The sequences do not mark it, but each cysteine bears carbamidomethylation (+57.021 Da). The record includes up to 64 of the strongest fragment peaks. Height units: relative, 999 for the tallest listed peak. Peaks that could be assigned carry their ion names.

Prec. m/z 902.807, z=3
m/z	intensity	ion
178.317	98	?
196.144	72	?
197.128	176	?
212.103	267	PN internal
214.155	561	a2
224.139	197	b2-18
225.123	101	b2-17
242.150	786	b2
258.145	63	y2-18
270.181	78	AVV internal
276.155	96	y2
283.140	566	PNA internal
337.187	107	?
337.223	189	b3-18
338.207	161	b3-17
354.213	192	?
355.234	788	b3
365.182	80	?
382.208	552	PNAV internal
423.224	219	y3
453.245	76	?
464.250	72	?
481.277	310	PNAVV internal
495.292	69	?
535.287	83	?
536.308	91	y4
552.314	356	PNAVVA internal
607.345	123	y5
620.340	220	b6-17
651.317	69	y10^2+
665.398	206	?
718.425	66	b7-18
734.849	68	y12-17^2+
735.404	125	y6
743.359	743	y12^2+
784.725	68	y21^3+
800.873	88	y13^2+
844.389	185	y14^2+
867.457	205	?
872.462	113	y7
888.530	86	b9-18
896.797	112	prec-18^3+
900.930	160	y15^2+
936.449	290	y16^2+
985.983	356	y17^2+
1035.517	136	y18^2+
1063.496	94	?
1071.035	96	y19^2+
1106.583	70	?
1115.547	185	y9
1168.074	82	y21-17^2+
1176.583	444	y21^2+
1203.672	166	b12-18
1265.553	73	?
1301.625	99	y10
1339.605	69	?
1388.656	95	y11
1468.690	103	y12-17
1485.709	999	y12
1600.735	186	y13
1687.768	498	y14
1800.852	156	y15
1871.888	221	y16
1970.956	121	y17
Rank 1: QLLPNAVVAISDPSWENHQALFEK (confidence 90%)
PTMs: none; Calculated monoisotopic mass: 2705.3813 Da; Matched intensity: 87%; Cleavages seen: 19 of 23

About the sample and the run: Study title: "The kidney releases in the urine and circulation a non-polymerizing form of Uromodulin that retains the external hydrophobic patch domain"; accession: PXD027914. The sample: organism: Homo sapiens; method: Orbitrap Fusion Lumos, trypsin digest, EThcD. Peptides were generated by digestion with trypsin. Tandem mass spectra were obtained by HCD.